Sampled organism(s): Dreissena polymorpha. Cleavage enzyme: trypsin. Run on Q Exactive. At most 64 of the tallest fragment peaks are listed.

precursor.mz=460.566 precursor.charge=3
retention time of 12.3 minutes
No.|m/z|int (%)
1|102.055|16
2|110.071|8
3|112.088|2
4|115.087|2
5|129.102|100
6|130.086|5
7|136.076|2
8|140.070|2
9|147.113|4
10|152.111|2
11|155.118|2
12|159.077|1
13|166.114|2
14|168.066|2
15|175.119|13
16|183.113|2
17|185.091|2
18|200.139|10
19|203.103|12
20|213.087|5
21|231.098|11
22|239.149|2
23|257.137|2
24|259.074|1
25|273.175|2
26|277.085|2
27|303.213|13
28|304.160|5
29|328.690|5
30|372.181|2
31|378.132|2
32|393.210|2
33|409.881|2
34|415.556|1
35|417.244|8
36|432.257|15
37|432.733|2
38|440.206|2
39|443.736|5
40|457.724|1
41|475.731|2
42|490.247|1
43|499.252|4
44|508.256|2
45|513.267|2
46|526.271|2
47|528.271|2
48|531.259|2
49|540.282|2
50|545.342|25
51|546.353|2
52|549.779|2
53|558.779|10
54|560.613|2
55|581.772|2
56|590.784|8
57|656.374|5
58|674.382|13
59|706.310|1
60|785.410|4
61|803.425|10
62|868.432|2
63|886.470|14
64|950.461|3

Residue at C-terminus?
Lysine, written K.

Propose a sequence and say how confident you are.
- AKTEM(ox)EELERK | very strong, 99%

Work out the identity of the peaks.
102.055 -> imm E | 112.088 -> imm R-NH3 | 129.102 -> y1-H2O | 130.086 -> y1-NH3 | 147.113 -> y1 | 152.111 -> y2++ | 183.113 -> b2-NH3 | 200.139 -> b2 | 273.175 -> y4++ | 303.213 -> y2 | 328.690 -> y5-H2O++ | 378.132 -> TEM(ox) internal | 393.210 -> y6-H2O++ | 432.257 -> y3 | 443.736 -> y7-CH4SO++ | 475.731 -> y7++ | 513.267 -> b5-CH4SO | 545.342 -> y4 | 558.779 -> y9-CH4SO++ | 581.772 -> y9-H2O++ | 590.784 -> y9++ | 656.374 -> y5-H2O | 674.382 -> y5 | 706.310 -> b6 | 785.410 -> y6-H2O | 803.425 -> y6 | 950.461 -> y7

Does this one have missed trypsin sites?
Number missed: 2, directly after K2 and R10.